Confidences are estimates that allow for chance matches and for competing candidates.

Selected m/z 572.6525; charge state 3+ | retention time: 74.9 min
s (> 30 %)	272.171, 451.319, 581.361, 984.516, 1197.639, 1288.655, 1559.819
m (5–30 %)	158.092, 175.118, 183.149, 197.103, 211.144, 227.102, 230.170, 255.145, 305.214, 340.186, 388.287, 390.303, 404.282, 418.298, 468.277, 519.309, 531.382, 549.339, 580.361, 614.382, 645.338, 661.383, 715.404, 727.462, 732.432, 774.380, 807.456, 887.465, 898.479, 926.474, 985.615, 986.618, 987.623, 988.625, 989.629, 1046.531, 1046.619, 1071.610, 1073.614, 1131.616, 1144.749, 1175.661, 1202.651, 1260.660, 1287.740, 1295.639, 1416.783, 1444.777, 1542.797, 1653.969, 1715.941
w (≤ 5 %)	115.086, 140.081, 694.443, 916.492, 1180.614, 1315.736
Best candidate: (tmtpro)-VN(deam)GRPLEMIEPR - 99%
Monoisotopic mass: 1714.9361 Da | Error: -0.2 ppm | Cleavages seen: 10 of 11 | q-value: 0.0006 | Protein match: Small ribosomal subunit protein uS9 (Rps16, P14131) | Species: Mus musculus | Observed mass: 1714.936 Da | Stretches of unproven order: G3-R4
Fragment ions:
ion	m/z
y1	175.12
y2	272.17
y5	645.34
y6	774.38
y7	887.47
y8	984.52
y10	1197.64
b1	404.28
b2	519.31
b4	732.43
b7	1071.61
b8	1202.65
b9	1315.74
b10	1444.78
y1-17	158.09
y2-17	255.15
y10-17	1180.61
y11-17	1295.64
b4-17	715.40
a9	1287.74
a10	1416.78
parent	1715.94
PLE internal	340.19
intact tag	305.21

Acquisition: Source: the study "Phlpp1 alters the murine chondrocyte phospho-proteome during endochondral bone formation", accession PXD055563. Sample organism: Mus musculus. Sample conditions: material: chondrocytes; extract: total protein (unenriched); fraction: 11. The peptides result from digestion with trypsin. Spectra from Orbitrap Fusion Lumos.